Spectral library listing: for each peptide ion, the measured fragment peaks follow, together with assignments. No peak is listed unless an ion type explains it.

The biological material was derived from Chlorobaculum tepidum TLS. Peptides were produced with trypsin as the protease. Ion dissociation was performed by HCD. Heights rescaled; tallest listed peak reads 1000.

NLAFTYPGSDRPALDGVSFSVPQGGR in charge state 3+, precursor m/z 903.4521
-----
200.139, 603 a2
211.107, 134 b2-NH3
219.113, 83 int AF
226.119, 116 int PQ
228.134, 884 b2
271.176, 109 a3
282.144, 99 b3-NH3
299.172, 489 b3
497.246, 126 y5-NH3
514.273, 256 y5
613.341, 116 y6
821.937, 265 y16++
934.470, 103 y9
935.472, 108 y9 13C
1000.001, 500 y20++
1000.504, 1000 y20++ 13C
1081.536, 153 y21++
1090.560, 490 y11
1132.059, 213 y22++
1205.592, 323 y12
1241.112, 129 y24++
1241.611, 336 y24++ 13C
1318.666, 106 y13
1486.767, 167 y15
1487.759, 197 y15 13C
-----
Match probability: 0.99

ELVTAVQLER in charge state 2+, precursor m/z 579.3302
-----
183.113, 42 int VT-H2O
201.123, 66 int VT
215.139, 500 a2
225.124, 80 b2-H2O
243.134, 369 b2
254.150, 26 int VTA-H2O
272.160, 28 int VTA
304.161, 56 y2
322.688, 24 y5++
324.192, 31 b3-H2O
342.203, 20 b3
400.220, 32 y3-NH3
417.245, 70 y3
425.239, 47 b4-H2O
527.295, 35 y4-H2O
528.277, 23 y4-NH3
545.304, 234 y4
644.373, 378 y5
715.409, 549 y6
799.431, 27 y7-NH3
816.457, 1000 y7
915.525, 434 y8
-----
Match probability: 0.99

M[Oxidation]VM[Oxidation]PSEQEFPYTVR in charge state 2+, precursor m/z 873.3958
-----
183.114, 43 b2-CH4SO
219.116, 125 a2
247.111, 218 b2
330.148, 312 b3-CH4SO
375.235, 43 y3
394.146, 142 b3
635.352, 194 y5
782.419, 222 y6
911.460, 164 y7
1039.519, 125 y8
1168.564, 90 y9
1255.593, 141 y10
1352.646, 1000 y11
1435.686, 109 y12-CH4SO
-----
Match probability: 0.99

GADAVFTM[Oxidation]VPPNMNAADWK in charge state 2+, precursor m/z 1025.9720
-----
197.128, 60 int VP
244.093, 251 b3
258.109, 48 int ADA
287.135, 60 a4
315.130, 202 b4
333.191, 92 y2
396.159, 68 int FTM[Oxidation]
414.199, 128 b5
590.294, 72 y5
625.274, 126 int PPNMNA
704.333, 71 y6
835.381, 66 y7
844.423, 53 b9-CH4SO
1046.472, 201 y9
1126.503, 79 y10-NH3
1143.524, 1000 y10
-----
Match probability: 0.99

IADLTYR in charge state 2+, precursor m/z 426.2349
-----
185.128, 217 b2
197.128, 45 int LT-H2O
201.123, 119 int DL-CO
215.139, 59 int LT
229.118, 64 int DL
237.123, 79 int TY-CO
265.118, 48 int TY
300.155, 115 b3
312.155, 42 int DLT-H2O
321.156, 170 y2-NH3
330.166, 51 int DLT
338.182, 74 y2
401.203, 35 int ADLT
422.203, 85 y3-NH3
439.230, 179 y3
534.303, 49 y4-H2O
535.288, 37 y4-NH3
552.314, 674 y4
650.316, 38 y5-NH3
667.341, 901 y5
720.367, 55 y6-H2O
738.379, 1000 y6
-----
Match probability: 0.99